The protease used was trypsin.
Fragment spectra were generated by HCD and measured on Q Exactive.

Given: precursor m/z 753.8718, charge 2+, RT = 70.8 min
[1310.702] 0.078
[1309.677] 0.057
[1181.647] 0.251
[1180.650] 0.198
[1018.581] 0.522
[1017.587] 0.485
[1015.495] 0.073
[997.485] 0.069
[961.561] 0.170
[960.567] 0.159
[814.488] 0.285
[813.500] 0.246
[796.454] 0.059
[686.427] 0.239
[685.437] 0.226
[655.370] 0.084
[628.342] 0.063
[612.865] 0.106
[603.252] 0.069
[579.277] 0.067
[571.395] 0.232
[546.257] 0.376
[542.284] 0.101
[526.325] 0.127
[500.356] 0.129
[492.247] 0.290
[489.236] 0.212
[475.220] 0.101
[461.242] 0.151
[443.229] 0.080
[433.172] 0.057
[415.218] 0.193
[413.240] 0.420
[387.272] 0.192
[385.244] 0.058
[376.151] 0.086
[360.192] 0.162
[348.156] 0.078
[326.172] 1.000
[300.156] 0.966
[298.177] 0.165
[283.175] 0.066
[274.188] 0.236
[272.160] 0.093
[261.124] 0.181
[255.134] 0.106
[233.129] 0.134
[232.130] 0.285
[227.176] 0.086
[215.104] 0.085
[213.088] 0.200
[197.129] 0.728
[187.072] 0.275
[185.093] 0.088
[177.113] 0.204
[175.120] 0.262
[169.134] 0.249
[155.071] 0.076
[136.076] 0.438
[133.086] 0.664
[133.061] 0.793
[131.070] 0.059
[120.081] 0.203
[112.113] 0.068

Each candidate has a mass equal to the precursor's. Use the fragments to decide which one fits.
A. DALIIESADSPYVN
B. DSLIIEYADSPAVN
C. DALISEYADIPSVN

Option A. Matched b and y ions: 10 for A, 2 for B and 5 for C.

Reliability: confident, 99%
Peak assignments: 133.061 [y1] | 232.130 [y2] | 492.247 [y4] | 579.277 [y5] | 187.072 [b2] | 300.156 [b3] | 413.240 [b4] | 526.325 [b5] | 655.370 [b6] | 1015.495 [b10] | 215.104 [y2-NH3] | 475.220 [y4-NH3] | 997.485 [b10-H2O] | 272.160 [a3] | 385.244 [a4] | 348.156 [int(SPY)] | 360.192 [int(PYV)] | 136.076 [imm. Y]